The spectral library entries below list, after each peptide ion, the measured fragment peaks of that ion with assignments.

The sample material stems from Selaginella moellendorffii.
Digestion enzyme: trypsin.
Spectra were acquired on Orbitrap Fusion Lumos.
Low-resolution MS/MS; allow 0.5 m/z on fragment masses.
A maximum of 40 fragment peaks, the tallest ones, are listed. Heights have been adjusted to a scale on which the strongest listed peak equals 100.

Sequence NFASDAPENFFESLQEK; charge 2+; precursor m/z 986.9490
604.5; 9.6 y5 | 606.5; 10.0 b6 | 837.9; 9.4 | 856.8; 12.9 y15^2+ | 861.6; 25.7 | 880.7; 11.8 y7 | 887.2; 9.1 | 897.5; 11.4 |
912.3; 11.8 | 926.4; 11.2 | 929.5; 10.3 b9-NH3 | 933.8; 9.2 | 944.0; 9.6 | 946.3; 12.6 | 951.0; 8.7 | 951.9; 10.6 |
954.9; 9.7 | 955.9; 11.4 | 957.0; 10.6 | 960.0; 11.6 | 965.0; 12.1 | 968.9; 29.6 | 969.8; 20.8 | 971.5; 17.4 |
973.4; 11.1 | 974.6; 14.8 | 975.7; 9.4 | 1007.9; 31.6 | 1008.7; 13.2 | 1040.0; 11.3 | 1141.9; 11.4 y9 | 1166.7; 11.5 |
1192.9; 10.1 | 1216.0; 12.2 | 1220.2; 8.7 | 1238.8; 9.6 | 1368.0; 100.0 y11 | 1369.0; 40.2 y11 isotope | 1439.0; 18.7 y12 | 1641.1; 17.8 y14
ID confidence: 99%

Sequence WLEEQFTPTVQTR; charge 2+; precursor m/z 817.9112
404.4; 9.1 y3 | 536.5; 12.3 | 558.4; 6.8 b4 | 652.6; 8.3 | 659.6; 7.7 y11-H2O^2+ | 686.5; 16.8 b5 | 687.5; 6.1 b5 isotope | 701.6; 100.0 y6 |
702.6; 17.7 y6 isotope | 785.6; 7.3 y7-NH3 | 786.7; 5.7 | 788.6; 5.6 | 799.8; 17.7 | 800.7; 18.7 | 802.7; 53.6 y7 | 803.6; 20.7 y7 isotope |
805.6; 12.8 a6 | 806.6; 10.7 | 808.4; 13.5 | 809.2; 25.3 precursor-H2O^2+ | 833.6; 11.6 b6 | 916.6; 21.8 b7-H2O | 917.6; 10.6 | 934.7; 34.5 b7 |
935.7; 8.9 b7 isotope | 949.7; 42.5 y8 | 950.7; 13.3 y8 isotope | 974.4; 7.4 | 975.3; 5.8 | 1077.8; 27.0 y9 | 1078.8; 9.6 y9 isotope | 1080.8; 25.7 |
1081.8; 8.4 | 1099.7; 10.0 | 1206.9; 16.8 y10 | 1207.9; 7.9 y10 isotope | 1213.9; 5.5 b10-H2O | 1231.8; 12.2 b10 | 1335.9; 18.7 y11 | 1336.9; 8.7 y11 isotope
ID confidence: 99%